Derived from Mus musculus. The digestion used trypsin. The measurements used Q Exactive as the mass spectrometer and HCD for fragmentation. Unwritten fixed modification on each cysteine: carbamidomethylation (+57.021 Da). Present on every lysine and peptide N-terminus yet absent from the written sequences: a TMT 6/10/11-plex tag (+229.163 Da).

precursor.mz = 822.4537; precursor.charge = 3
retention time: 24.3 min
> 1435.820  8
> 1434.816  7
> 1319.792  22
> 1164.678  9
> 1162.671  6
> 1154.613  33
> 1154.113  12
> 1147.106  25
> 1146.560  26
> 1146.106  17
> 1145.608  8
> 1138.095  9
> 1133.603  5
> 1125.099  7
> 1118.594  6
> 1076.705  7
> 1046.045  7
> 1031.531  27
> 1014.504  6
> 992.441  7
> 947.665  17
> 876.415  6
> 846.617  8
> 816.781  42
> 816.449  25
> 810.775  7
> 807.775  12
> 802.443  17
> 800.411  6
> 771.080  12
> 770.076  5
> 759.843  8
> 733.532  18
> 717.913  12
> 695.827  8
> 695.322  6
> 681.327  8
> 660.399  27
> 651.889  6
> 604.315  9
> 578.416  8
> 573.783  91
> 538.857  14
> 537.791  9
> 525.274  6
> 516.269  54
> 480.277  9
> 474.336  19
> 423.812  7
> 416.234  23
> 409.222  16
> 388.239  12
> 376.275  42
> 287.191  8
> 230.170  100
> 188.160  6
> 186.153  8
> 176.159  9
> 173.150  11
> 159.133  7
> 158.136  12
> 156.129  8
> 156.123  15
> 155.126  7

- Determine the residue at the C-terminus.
  K = lysine.

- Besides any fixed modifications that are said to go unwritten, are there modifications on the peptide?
  No, none.

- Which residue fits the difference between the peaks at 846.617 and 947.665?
  The observed gap, 101.048, agrees with the residue mass of threonine (T), 101.048.

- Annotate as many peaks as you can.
  376.275 is y1 | 733.532 is y2 | 846.617 is y3 | 423.812 is y3++ | 947.665 is y4 | 474.336 is y4++ | 1076.705 is y5 | 538.857 is y5++ | 1319.792 is y7 | 660.399 is y7++ | 1434.816 is y8 | 717.913 is y8++ | 287.191 is b1 | 416.234 is b2 | 604.315 is b4 | 409.222 is b6++ | 1031.531 is b8 | 516.269 is b8++ | 1146.560 is b9 | 573.783 is b9++ | 695.322 is b11++ | 759.843 is b12++ | 651.889 is y7-NH3++ | 800.411 is b6-NH3 | 1014.504 is b8-NH3 | 388.239 is a2 | 816.449 is prec-H2O+++ | 816.781 is prec-NH3+++ | 230.170 is whole tag | 695.827 is b11++ isotope | 1435.820 is y8 isotope

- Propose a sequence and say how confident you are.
  - GETSGRVDDNEETIKK [very high]

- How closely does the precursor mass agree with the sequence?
  The mass error is +0.6 ppm, as the calculated m/z is 822.4532.